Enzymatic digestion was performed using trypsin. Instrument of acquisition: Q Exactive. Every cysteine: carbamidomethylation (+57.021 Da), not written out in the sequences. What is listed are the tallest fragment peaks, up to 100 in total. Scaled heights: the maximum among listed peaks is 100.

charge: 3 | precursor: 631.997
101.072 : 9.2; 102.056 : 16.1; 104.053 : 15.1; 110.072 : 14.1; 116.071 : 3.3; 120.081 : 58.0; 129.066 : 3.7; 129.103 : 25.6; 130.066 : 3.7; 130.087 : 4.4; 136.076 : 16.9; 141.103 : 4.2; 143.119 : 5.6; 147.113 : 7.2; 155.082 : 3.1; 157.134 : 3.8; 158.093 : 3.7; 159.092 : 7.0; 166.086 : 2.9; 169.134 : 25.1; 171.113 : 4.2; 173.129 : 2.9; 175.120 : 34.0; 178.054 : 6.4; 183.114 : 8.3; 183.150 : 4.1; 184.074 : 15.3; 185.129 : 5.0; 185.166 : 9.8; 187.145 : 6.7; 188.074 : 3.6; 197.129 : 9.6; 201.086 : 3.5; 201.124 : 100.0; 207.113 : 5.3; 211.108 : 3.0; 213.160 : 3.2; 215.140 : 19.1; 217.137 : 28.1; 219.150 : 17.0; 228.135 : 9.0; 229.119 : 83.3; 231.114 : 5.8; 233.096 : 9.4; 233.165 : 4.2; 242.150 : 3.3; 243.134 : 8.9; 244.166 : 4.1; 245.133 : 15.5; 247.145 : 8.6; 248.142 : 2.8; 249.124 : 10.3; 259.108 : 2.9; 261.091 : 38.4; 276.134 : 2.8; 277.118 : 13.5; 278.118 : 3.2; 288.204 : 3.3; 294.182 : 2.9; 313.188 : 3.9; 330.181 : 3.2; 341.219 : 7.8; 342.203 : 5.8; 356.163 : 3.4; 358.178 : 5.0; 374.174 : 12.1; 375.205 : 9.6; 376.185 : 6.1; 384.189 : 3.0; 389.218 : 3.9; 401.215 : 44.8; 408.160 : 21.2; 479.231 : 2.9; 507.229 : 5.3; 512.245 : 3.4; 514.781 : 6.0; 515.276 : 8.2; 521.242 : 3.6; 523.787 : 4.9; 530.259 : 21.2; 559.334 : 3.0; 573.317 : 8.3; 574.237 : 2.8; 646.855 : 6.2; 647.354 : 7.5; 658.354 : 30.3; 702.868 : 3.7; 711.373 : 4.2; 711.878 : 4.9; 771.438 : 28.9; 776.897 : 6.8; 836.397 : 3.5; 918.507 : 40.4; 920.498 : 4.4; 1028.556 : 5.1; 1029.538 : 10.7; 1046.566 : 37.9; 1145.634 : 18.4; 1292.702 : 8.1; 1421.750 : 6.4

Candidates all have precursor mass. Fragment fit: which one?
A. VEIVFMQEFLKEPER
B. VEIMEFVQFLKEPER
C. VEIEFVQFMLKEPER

VEIMEFVQFLKEPER, choice B. The b and y ions that match come to 9 for A, 17 for B and 8 for C.

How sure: 99%
Assignments: 101.072 imm(Q) | 102.056 imm(E) | 104.053 imm(M) | 120.081 imm(F) | 158.093 y1-NH3 | 175.120 y1 | 201.124 a2 | 211.108 b2-H2O | 215.140 int EI-CO | 217.137 int IM-CO | 219.150 int FV-CO | 228.135 int VQ | 229.119 b2 | 233.096 int ME-CO | 243.134 int EI | 245.133 int IM | 247.145 int FV | 248.142 int QF-CO | 249.124 int EF-CO | 259.108 int EF-H2O | 261.091 int ME | 276.134 int QF | 277.118 int EF | 342.203 b3 | 356.163 int EIM-H2O | 358.178 int EFV-H2O | 374.174 int EIM | 375.205 int FVQ | 376.185 int EFV | 384.189 y3-NH3 | 389.218 int QFL | 401.215 y3 | 408.160 int MEF | 507.229 int MEFV | 512.245 y4-H2O | 514.781 y8-H2O++ | 515.276 y8-NH3++ | 521.242 int IMEF | 523.787 y8++ | 530.259 y4 | 573.317 y9++ | 646.855 y10++ | 647.354 y10++ 13C | 658.354 y5 | 702.868 y11-NH3++ | 711.373 y11++ | 711.878 y11++ 13C | 771.438 y6 | 776.897 y12++ | 918.507 y7 | 1028.556 y8-H2O | 1029.538 y8-NH3 | 1046.566 y8 | 1145.634 y9 | 1292.702 y10 | 1421.750 y11